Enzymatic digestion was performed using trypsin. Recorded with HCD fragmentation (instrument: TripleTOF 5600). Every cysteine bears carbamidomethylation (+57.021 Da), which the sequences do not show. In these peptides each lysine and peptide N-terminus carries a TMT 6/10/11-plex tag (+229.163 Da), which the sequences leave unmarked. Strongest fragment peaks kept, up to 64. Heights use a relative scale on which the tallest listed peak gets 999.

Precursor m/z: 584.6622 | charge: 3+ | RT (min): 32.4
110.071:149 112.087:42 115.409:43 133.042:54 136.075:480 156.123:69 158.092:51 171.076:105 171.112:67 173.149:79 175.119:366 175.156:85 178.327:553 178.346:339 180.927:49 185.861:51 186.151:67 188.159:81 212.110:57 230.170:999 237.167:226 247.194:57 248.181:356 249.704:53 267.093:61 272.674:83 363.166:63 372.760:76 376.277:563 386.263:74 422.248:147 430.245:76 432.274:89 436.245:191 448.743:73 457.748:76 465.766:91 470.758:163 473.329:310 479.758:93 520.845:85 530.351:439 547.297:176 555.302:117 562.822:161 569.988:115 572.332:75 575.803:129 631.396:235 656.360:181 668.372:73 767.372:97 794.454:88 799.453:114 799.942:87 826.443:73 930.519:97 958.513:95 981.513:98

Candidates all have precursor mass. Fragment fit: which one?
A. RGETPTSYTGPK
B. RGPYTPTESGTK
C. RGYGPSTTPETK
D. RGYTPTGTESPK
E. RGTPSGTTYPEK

The peptide is RGETPTSYTGPK (A).

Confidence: firm, 99%
Peak assignments: {"immonium R-NH3": 112.087, "immonium Y": 136.075, "cleaved tag": 230.170, "y2^2+": 237.167, "y1": 376.277, "b6^2+": 436.245, "b7-H2O^2+": 470.758, "y2": 473.329, "b7^2+": 479.758, "y3": 530.351, "b3-NH3": 555.302, "b3": 572.332, "y4": 631.396, "b4-NH3": 656.360, "y5": 794.454, "a7": 930.519, "b7": 958.513}